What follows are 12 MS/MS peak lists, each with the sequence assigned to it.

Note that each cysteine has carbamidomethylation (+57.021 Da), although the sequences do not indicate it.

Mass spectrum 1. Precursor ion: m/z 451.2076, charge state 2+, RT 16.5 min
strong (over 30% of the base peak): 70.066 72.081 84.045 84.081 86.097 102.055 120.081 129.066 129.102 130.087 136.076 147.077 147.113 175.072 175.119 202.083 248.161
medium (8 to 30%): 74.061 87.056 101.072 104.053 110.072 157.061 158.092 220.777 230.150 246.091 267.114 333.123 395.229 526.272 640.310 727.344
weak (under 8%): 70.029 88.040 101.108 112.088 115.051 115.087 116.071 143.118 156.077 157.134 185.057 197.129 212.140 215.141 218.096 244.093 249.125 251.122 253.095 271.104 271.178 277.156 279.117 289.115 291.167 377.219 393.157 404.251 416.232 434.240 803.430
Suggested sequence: SSSNMFTK
Probability correct: 99%
Formula: C37H60N10O14S
Source protein: Erythrocyte membrane-associated antigen (PF3D7_0703500, Q8IC35)
Protein positions: 717-724
Protein's organism: Plasmodium falciparum
Peak assignments: 147.113 [y1]; 248.161 [y2]; 395.229 [y3]; 526.272 [y4]; 640.310 [y5]; 727.344 [y6]; 175.072 [b2]; 129.102 [y1-H2O]; 130.087 [y1-NH3]; 230.150 [y2-H2O]; 377.219 [y3-H2O]; 157.061 [b2-H2O]; 244.093 [b3-H2O]; 147.077 [a2]; 271.104 [internal SSN-H2O]; 289.115 [internal SSN]; 333.123 [internal SNM]; 393.157 [internal NMF]; 74.061 [immonium T]; 84.081 [immonium K-NH3]; 87.056 [immonium N]; 101.108 [immonium K]; 104.053 [immonium M]; 120.081 [immonium F]

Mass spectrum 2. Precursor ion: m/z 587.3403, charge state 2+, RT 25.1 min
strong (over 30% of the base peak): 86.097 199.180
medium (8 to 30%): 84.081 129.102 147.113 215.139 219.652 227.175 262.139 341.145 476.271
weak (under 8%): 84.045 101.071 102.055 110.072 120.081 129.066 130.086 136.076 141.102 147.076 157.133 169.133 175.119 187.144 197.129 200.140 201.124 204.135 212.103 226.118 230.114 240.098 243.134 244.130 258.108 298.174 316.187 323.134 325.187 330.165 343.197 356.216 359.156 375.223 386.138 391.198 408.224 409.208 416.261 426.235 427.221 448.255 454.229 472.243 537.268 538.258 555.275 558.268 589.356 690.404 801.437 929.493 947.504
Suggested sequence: LIEQTITLDK
Probability correct: 99%
Formula: C52H92N12O18
Source protein: Acyl-CoA synthetase (PF3D7_0619500, C6KT35)
Protein positions: 831-840
Protein's organism: Plasmodium falciparum
Peak assignments: 147.113 [y1]; 262.139 [y2]; 375.223 [y3]; 476.271 [y4]; 589.356 [y5]; 690.404 [y6]; 947.504 [y8]; 227.175 [b2]; 356.216 [b3]; 129.102 [y1-H2O]; 130.086 [y1-NH3]; 244.130 [y2-H2O]; 801.437 [y7-NH3]; 929.493 [y8-H2O]; 199.180 [a2]; 187.144 [internal TI-CO]; 197.129 [internal TI-H2O]; 212.103 [internal QT-H2O]; 215.139 [internal TI]; 230.114 [internal QT]; 240.098 [internal EQ-H2O]; 243.134 [internal IE]; 258.108 [internal EQ]; 298.174 [internal TIT-H2O]; 316.187 [internal TIT]; 325.187 [internal QTI-H2O]; 330.165 [internal TLD]; 341.145 [internal EQT-H2O]; 343.197 [internal QTI]; 359.156 [internal EQT]; 472.243 [internal IEQT]; 84.045 [immonium E-H2O]; 84.081 [immonium K-NH3]; 86.097 [immonium L/I]; 101.071 [immonium Q]; 102.055 [immonium E]

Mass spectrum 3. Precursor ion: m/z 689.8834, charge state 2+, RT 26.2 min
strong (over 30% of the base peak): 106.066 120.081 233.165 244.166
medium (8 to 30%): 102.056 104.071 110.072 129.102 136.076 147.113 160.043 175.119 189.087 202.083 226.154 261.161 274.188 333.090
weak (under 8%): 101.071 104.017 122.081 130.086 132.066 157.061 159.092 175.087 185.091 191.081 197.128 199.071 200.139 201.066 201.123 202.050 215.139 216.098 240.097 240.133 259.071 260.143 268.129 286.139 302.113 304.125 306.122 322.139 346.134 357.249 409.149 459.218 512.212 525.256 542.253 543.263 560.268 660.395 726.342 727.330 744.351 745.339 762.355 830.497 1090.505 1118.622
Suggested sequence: FISNSGITTTIPK
Probability correct: 99%
Formula: C62H103N15O20
Source protein: Protein transport protein SEC16, putative (PF3D7_1119900, Q8IIG8)
Protein positions: 1244-1256
Protein's organism: Plasmodium falciparum
Peak assignments: 147.113 [y1]; 244.166 [y2]; 357.249 [y3]; 660.395 [y6]; 830.497 [y8]; 261.161 [b2]; 129.102 [y1-H2O]; 130.086 [y1-NH3]; 226.154 [y2-H2O]; 233.165 [a2]; 197.128 [internal IT-H2O]; 201.123 [internal IS]; 202.083 [internal SN]; 215.139 [internal IT]; 346.134 [internal SNSG]; 120.081 [immonium F]

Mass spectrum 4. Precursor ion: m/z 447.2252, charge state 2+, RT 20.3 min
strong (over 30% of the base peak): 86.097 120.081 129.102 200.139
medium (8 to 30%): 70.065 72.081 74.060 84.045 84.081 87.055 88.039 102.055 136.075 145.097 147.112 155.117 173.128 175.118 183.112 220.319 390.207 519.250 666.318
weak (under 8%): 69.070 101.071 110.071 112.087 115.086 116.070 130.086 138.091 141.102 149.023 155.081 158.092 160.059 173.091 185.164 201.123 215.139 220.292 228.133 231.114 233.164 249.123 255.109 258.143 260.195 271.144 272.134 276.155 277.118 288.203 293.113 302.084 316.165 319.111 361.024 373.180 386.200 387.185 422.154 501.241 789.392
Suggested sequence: NLFETNR
Probability correct: 90%
Formula: C38H60N12O13
Source protein: Protein transport protein SEC31 (PF3D7_0214100, O96221)
Protein positions: 142-148
Protein's organism: Plasmodium falciparum
Peak assignments: 175.118 [y1]; 390.207 [y3]; 519.250 [y4]; 666.318 [y5]; 228.133 [b2]; 158.092 [y1-NH3]; 272.134 [y2-NH3]; 373.180 [y3-NH3]; 501.241 [y4-H2O]; 87.055 [a1]; 200.139 [a2]; 249.123 [internal FE-CO]; 277.118 [internal FE]; 74.060 [immonium T]; 84.045 [immonium E-H2O]; 86.097 [immonium L/I]; 102.055 [immonium E]; 112.087 [immonium R-NH3]; 120.081 [immonium F]

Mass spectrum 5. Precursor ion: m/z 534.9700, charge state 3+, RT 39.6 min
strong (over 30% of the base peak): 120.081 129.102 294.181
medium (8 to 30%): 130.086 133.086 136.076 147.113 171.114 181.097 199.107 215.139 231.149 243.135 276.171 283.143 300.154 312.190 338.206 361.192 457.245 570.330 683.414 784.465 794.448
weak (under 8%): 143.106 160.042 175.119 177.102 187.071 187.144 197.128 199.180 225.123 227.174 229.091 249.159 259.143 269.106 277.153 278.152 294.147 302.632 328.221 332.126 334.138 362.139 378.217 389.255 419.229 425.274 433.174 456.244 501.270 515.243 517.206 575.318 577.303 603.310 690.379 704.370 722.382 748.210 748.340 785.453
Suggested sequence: FKIEGFPTLLYFK
Probability correct: 99%
Formula: C82H119N15O18
Source protein: Thioredoxin-related protein, putative (PF3D7_1352500, Q8IDH5)
Protein positions: 95-107
Protein's organism: Plasmodium falciparum
Peak assignments: 147.113 [y1]; 294.181 [y2]; 457.245 [y3]; 570.330 [y4]; 683.414 [y5]; 784.465 [y6]; 276.171 [b2]; 389.255 [b3]; 575.318 [b5]; 722.382 [b6]; 129.102 [y1-H2O]; 130.086 [y1-NH3]; 277.153 [y2-NH3]; 259.143 [b2-NH3]; 501.270 [b4-NH3]; 704.370 [b6-H2O]; 171.114 [internal PT-CO]; 181.097 [internal PT-H2O]; 187.071 [internal EG]; 187.144 [internal TL-CO]; 197.128 [internal TL-H2O]; 199.107 [internal PT]; 199.180 [internal LL-CO]; 215.139 [internal TL]; 225.123 [internal IE-H2O]; 227.174 [internal LL]; 243.135 [internal IE]; 300.154 [internal IEG]; 312.190 [internal PTL]; 328.221 [internal TLL]; 334.138 [internal EGF]; 425.274 [internal PTLL]; 120.081 [immonium F]; 136.076 [immonium Y]

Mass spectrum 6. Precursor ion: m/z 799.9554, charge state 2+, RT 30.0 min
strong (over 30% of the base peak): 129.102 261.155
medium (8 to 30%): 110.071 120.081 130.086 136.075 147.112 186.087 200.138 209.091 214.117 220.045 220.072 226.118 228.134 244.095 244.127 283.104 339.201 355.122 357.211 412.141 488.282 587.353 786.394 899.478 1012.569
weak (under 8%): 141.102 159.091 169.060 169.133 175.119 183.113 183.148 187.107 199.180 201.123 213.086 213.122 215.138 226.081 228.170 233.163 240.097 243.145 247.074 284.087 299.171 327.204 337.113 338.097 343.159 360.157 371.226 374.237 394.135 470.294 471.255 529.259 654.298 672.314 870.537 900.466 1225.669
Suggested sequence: KVEGDISGLLVNINK
Probability correct: 90%
Formula: C70H123N19O23
Source protein: 26S protease regulatory subunit 7, putative (PF3D7_1311500, Q8IEK3)
Protein positions: 34-48
Protein's organism: Plasmodium falciparum
Peak assignments: 147.112 [y1]; 261.155 [y2]; 374.237 [y3]; 488.282 [y4]; 587.353 [y5]; 870.537 [y8]; 228.170 [b2]; 357.211 [b3]; 529.259 [b5]; 786.394 [b8]; 899.478 [b9]; 1012.569 [b10]; 1225.669 [b12]; 129.102 [y1-H2O]; 130.086 [y1-NH3]; 243.145 [y2-H2O]; 244.127 [y2-NH3]; 471.255 [y4-NH3]; 339.201 [b3-H2O]; 327.204 [internal LVN]; 371.226 [internal ISGL]

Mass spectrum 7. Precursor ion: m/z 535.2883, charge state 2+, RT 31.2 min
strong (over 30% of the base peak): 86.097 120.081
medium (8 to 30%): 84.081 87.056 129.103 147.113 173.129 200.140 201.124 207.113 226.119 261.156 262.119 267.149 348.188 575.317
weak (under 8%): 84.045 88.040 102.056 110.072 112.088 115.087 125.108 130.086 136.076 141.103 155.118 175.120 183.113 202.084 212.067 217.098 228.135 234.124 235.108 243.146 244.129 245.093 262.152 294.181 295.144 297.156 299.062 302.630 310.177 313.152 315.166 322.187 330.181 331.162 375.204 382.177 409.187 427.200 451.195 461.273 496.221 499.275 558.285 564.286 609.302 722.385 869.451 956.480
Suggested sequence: LSFFNISNK
Probability correct: 99%
Formula: C50H76N12O14
Source protein: Cullin-1, putative (PF3D7_0811000, Q8IAU5)
Protein positions: 406-414
Protein's organism: Plasmodium falciparum
Peak assignments: 147.113 [y1]; 261.156 [y2]; 461.273 [y4]; 575.317 [y5]; 869.451 [y7]; 956.480 [y8]; 201.124 [b2]; 348.188 [b3]; 609.302 [b5]; 722.385 [b6]; 129.103 [y1-H2O]; 130.086 [y1-NH3]; 243.146 [y2-H2O]; 244.129 [y2-NH3]; 331.162 [y3-NH3]; 558.285 [y5-NH3]; 183.113 [b2-H2O]; 330.181 [b3-H2O]; 173.129 [a2]; 200.140 [internal NI-CO]; 202.084 [internal SN]; 207.113 [internal SF-CO]; 217.098 [internal SF-H2O]; 228.135 [internal NI]; 234.124 [internal FN-CO]; 235.108 [internal SF]; 262.119 [internal FN]; 267.149 [internal FF-CO]; 295.144 [internal FF]; 297.156 [internal NIS-H2O]; 315.166 [internal NIS]; 375.204 [internal FNI]; 382.177 [internal SFF]; 409.187 [internal FFN]; 496.221 [internal SFFN]; 84.081 [immonium K-NH3]; 86.097 [immonium L/I]; 87.056 [immonium N]; 120.081 [immonium F]

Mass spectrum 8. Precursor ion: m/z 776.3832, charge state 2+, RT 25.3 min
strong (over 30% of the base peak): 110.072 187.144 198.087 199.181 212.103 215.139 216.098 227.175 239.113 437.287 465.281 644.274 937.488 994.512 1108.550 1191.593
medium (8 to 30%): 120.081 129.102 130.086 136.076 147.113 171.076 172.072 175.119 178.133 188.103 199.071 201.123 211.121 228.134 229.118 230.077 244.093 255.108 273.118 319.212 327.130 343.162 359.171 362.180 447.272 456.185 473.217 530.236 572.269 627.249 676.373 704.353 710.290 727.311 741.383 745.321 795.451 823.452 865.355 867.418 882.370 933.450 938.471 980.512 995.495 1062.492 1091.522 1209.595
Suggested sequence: NTENILYESNNIK
Probability correct: 90%
Formula: C66H106N18O25
Source protein: Histone-arginine methyltransferase CARM1, putative (PF3D7_0811500, A0A5K1K956)
Protein positions: 150-162
Protein's organism: Plasmodium falciparum
Peak assignments: 147.113 [y1]; 704.353 [y6]; 867.418 [y7]; 980.512 [y8]; 216.098 [b2]; 572.269 [b5]; 129.102 [y1-H2O]; 130.086 [y1-NH3]; 198.087 [b2-H2O]; 199.071 [b2-NH3]; 327.130 [b3-H2O]; 188.103 [a2]; 136.076 [immonium Y]

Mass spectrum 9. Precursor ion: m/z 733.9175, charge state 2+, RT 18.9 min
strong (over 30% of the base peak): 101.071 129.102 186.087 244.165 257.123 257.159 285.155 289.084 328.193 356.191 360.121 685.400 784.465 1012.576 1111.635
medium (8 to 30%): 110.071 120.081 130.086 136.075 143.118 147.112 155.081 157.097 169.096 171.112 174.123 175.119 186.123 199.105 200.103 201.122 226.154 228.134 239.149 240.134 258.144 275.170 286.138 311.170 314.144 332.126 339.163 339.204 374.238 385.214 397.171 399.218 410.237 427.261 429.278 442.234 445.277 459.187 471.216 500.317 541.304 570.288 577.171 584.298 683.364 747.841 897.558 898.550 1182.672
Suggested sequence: VGQAVDIVGQAGKPK
Probability correct: 99%
Formula: C64H111N19O20
Source protein: 26S proteasome regulatory subunit RPN1, putative (PF3D7_0205900, O96153)
Protein positions: 900-914
Protein's organism: Plasmodium falciparum
Peak assignments: 147.112 [y1]; 244.165 [y2]; 429.278 [y4]; 500.317 [y5]; 685.400 [y7]; 784.465 [y8]; 1012.576 [y10]; 1111.635 [y11]; 1182.672 [y12]; 157.097 [b2]; 285.155 [b3]; 356.191 [b4]; 570.288 [b6]; 683.364 [b7]; 130.086 [y1-NH3]; 226.154 [y2-H2O]; 339.163 [b4-NH3]; 129.102 [a2]; 257.159 [a3]; 143.118 [internal AV-CO]; 171.112 [internal AV]; 186.087 [internal GQ]; 186.123 [internal GK]; 200.103 [internal QA]; 257.123 [internal GQA]; 286.138 [internal AVD]; 314.144 [internal GQAG]; 101.071 [immonium Q]

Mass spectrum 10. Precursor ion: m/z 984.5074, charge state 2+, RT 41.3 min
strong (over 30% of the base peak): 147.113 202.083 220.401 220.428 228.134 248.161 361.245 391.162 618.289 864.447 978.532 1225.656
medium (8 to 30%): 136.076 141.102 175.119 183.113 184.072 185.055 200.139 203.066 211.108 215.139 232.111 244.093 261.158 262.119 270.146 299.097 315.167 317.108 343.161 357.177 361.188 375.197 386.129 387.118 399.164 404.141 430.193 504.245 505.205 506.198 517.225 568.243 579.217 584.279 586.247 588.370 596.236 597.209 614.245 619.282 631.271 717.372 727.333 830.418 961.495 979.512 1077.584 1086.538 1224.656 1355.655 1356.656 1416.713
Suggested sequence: INSDSNIFVNFENIITK
Probability correct: 99%
Formula: C88H138N22O29
Source protein: Trophozoite exported protein 1 (TEX1, Q6LFN2)
Protein positions: 625-641
Protein's organism: Plasmodium falciparum
Peak assignments: 147.113 [y1]; 248.161 [y2]; 361.245 [y3]; 588.370 [y5]; 978.532 [y8]; 1077.584 [y9]; 1224.656 [y10]; 228.134 [b2]; 315.167 [b3]; 430.193 [b4]; 517.225 [b5]; 631.271 [b6]; 961.495 [y8-NH3]; 211.108 [b2-NH3]; 614.245 [b6-NH3]; 727.333 [b7-NH3]; 1086.538 [b10-H2O]; 200.139 [a2]; 299.097 [internal NSD-H2O]; 317.108 [internal NSD]; 357.177 [internal ENI]; 361.188 [internal FVN]; 391.162 [internal NFE]; 404.141 [internal NSDS]; 504.245 [internal FENI]; 505.205 [internal NFEN]; 1225.656 [y10 isotope]

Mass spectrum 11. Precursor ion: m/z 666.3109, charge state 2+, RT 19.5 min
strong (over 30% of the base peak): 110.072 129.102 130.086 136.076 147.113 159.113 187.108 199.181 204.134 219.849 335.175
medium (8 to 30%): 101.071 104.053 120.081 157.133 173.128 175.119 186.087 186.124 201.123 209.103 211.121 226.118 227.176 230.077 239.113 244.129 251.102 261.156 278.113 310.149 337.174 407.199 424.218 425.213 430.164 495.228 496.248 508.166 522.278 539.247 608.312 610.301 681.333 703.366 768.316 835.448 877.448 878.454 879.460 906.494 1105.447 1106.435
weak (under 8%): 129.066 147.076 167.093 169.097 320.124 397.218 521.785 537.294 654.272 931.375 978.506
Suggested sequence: ILSSYNDDYNK
Probability correct: 99%
Formula: C58H86N14O22
Source protein: Acyl-CoA synthetase (PF3D7_0619500, C6KT35)
Protein positions: 555-565
Protein's organism: Plasmodium falciparum
Peak assignments: 147.113 [y1]; 261.156 [y2]; 424.218 [y3]; 539.247 [y4]; 654.272 [y5]; 768.316 [y6]; 931.375 [y7]; 1105.447 [y9]; 227.176 [b2]; 129.102 [y1-H2O]; 130.086 [y1-NH3]; 244.129 [y2-NH3]; 407.199 [y3-NH3]; 199.181 [a2]; 508.166 [internal YNDD]; 136.076 [immonium Y]

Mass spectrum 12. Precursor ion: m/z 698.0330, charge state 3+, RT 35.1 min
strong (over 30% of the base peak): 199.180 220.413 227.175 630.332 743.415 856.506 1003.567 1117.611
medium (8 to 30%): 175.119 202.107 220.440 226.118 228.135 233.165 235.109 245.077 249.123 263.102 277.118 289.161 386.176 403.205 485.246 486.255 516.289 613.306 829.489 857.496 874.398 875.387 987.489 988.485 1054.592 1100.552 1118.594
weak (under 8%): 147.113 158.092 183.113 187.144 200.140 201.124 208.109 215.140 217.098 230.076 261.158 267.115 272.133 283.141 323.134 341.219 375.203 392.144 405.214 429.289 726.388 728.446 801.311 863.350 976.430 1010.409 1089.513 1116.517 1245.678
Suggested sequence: ILFDEDNKNFLLNLNNR
Probability correct: 99%
Formula: C93H146N26O29
Source protein: Uncharacterized protein (PF3D7_0706500, C0H4L6)
Protein positions: 902-918
Protein's organism: Plasmodium falciparum
Peak assignments: 175.119 [y1]; 289.161 [y2]; 403.205 [y3]; 202.107 [y3++]; 516.289 [y4]; 630.332 [y5]; 743.415 [y6]; 856.506 [y7]; 1003.567 [y8]; 1117.611 [y9]; 227.175 [b2]; 1089.513 [b9]; 158.092 [y1-NH3]; 272.133 [y2-NH3]; 386.176 [y3-NH3]; 613.306 [y5-NH3]; 726.388 [y6-NH3]; 199.180 [a2]; 200.140 [internal LN-CO]; 228.135 [internal LN]; 230.076 [internal DN]; 233.165 [internal LF-CO]; 235.109 [internal FD-CO]; 245.077 [internal DE]; 261.158 [internal LF]; 263.102 [internal FD]; 341.219 [internal LLN]; 375.203 [internal NFL]; 392.144 [internal FDE]

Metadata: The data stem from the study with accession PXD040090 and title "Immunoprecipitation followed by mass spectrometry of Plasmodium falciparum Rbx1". The sample analysed here came from Plasmodium falciparum 3D7. Interaction partners of the Plasmodium falciparum RING-box protein Rbx1 were identified by Myc-Trap immunoprecipitation from parasites episomally expressing myc-tagged PfRbx1. Wild type D10 parasites processed the same way served as the control, with three experiments each. Conditions of this sample: genotype: episomal PfRbx1-myc expression; treatment: Myc-Trap immunoprecipitation; extract: anti-Myc immunoprecipitate eluate. Enzyme used for proteolysis: trypsin. MS/MS on Q Exactive HF, fragmentation by HCD.